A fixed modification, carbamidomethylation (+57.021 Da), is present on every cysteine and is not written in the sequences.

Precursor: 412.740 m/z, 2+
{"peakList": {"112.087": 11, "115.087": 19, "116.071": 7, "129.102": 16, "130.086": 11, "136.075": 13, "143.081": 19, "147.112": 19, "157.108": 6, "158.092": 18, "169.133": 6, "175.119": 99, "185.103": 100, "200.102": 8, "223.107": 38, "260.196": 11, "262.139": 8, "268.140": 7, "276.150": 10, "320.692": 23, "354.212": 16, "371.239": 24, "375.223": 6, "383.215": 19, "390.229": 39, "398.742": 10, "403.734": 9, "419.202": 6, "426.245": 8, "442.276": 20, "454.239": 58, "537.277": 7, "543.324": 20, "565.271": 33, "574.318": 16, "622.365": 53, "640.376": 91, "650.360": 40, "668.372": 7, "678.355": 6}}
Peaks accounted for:
* 175.12 = y1
* 371.24 = y3
* 442.28 = y4
* 543.32 = y5
* 640.38 = y6
* 320.69 = y6++
* 185.10 = b1
* 454.24 = b4
* 276.15 = b5++
* 650.36 = b6
* 158.09 = y1-NH3
* 354.21 = y3-NH3
* 622.37 = y6-H2O
* 157.11 = a1
* 426.25 = a4
* 403.73 = parent-H2O++
* 112.09 = imm R-NH3
Top hit: [Formyl]-RPTAPVR (0.90)
PTMs: formylation on the N-terminus | Elemental formula: C35H61N13O10 | Intensity explained: 65% | From protein: Large ribosomal subunit protein uL4 (rpl4, Q54Z69) | Residues: 310-316 | Organism: Dictyostelium discoideum | Precursor neutral mass: 823.465 Da | Order taken from the database: none

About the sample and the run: Species in the dataset: Dictyostelium discoideum and Salmonella enterica subsp. enterica serovar Typhimurium str. 14028S. Recorded for this sample: fraction: gel slice 6. The digestion used trypsin. Setup: Q Exactive, HCD.